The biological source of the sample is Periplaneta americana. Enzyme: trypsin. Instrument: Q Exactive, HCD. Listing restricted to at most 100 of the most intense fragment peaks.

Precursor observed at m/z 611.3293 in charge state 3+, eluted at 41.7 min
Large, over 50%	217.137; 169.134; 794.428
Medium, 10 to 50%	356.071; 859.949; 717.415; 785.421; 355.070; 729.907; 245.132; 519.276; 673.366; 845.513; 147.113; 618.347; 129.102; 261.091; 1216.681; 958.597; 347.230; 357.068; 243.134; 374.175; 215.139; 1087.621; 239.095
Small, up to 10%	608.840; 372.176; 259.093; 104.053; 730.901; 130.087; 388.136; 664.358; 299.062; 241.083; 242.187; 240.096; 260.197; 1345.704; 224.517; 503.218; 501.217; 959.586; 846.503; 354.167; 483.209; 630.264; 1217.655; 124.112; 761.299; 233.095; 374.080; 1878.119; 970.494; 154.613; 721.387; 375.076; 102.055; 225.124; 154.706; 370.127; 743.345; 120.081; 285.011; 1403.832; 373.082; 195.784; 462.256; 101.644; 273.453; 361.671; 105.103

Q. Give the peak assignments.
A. 147.11 y1, 260.20 y2, 347.23 y3, 462.26 y4, 519.28 y5, 618.35 y6, 717.42 y7, 845.51 y8, 958.60 y9, 1216.68 y11, 608.84 y11^2, 673.37 y12^2, 729.91 y13^2, 794.43 y14^2, 859.95 y15^2, 245.13 b2, 374.18 b3, 129.10 y1-H2O, 130.09 y1-NH3, 242.19 y2-H2O, 664.36 y12-H2O^2, 721.39 y13-NH3^2, 785.42 y14-H2O^2, 217.14 a2, 215.14 int EL-CO, 225.12 int EL-H2O, 233.10 int ME-CO, 241.08 int EE-H2O, 243.13 int EL, 259.09 int EE, 261.09 int ME, 354.17 int ELE-H2O, 370.13 int EEE-H2O, 372.18 int ELE, 388.14 int EEE, 501.22 int ELEE, 503.22 int MELE, 102.06 imm E, 104.05 imm M

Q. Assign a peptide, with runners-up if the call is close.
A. IMELEEELKVVGN[+0.9840]SLK (confidence 0.99)

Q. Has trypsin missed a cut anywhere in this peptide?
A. Number missed: 1, directly after K9.

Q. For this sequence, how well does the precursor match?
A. +0.7 ppm, based on a calculated m/z of 611.3289.